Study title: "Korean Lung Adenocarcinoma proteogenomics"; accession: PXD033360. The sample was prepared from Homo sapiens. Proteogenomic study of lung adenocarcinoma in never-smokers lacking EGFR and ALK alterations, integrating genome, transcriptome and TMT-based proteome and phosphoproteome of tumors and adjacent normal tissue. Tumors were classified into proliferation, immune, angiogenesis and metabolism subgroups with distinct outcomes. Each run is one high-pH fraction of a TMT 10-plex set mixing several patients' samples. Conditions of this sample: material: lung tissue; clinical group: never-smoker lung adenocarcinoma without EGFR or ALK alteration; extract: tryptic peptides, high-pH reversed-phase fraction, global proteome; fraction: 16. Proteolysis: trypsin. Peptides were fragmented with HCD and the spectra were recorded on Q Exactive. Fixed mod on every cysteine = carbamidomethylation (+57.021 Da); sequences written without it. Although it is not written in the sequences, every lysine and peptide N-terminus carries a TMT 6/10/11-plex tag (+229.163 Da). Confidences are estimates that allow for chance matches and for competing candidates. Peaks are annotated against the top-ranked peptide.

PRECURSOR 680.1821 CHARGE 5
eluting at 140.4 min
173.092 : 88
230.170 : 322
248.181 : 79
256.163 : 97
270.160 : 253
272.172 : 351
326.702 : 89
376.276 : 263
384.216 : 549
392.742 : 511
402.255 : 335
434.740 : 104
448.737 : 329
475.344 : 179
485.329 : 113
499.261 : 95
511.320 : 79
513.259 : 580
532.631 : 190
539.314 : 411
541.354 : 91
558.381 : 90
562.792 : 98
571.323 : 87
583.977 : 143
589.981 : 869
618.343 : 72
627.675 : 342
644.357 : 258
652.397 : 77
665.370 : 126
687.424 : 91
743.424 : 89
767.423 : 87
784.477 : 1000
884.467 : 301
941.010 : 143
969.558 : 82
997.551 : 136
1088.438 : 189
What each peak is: 173.09 [int(AT)] | 230.17 [tag ion] | 270.16 [b3++] | 326.70 [b4++] | 376.28 [y1+] | 384.22 [b5++] | 402.26 [b2+] | 448.74 [b6++] | 475.34 [y2+] | 511.32 [a3+] | 513.26 [b7++] | 532.63 [b10+++] | 539.31 [b3+] | 558.38 [y3-CH4SO+] | 562.79 [b8++] | 589.98 [b12+++] | 627.68 [b13+++] | 644.36 [int(NKGD)] | 652.40 [b4+] | 665.37 [b14+++] | 687.42 [y4-CH4SO+] | 767.42 [b5+] | 784.48 [y5-CH4SO+] | 884.47 [b12++] | 941.01 [b13++] | 969.56 [y7-CH4SO+] | 997.55 [b14++]
Candidates:
1) TAHLDEEVNKGDILVVATGQPEM(ox)VK (99%)
Modified residues: oxidation on M23
Formula: C140[13C]12H253N34[15N]3O47S
Mass error: +4.8 ppm
Intensity explained: 78%
Protein: C-1-tetrahydrofolate synthase, cytoplasmic (MTHFD1, P11586)
Protein's organism: Homo sapiens
Residues whose order the peaks leave open: T1-A2, N9-K10, G11-D12, V15-M23